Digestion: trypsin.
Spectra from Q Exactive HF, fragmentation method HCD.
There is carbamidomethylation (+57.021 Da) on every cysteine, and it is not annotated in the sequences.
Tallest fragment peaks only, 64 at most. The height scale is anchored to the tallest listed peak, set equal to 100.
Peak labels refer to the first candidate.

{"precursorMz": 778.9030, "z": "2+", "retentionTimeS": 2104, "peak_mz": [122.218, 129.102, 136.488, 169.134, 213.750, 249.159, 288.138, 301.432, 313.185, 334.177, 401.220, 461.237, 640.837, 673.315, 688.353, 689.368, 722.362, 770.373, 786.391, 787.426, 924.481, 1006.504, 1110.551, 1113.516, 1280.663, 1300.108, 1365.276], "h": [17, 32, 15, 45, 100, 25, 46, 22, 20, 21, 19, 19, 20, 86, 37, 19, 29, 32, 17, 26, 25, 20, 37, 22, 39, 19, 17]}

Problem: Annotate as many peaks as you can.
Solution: 688.353 y5+, 787.426 y6+ +V, 924.481 y7+ +H, 1110.551 y9+ +GE, 1280.663 y11+ +GL, 640.837 y11++, 722.362 y12++ +Y, 334.177 b3+ +IYG, 770.373 b7+, 1006.504 b9+ +VH, 249.159 a2+

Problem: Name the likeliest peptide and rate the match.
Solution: IYGLGEHVHQTFR
Confidence: secure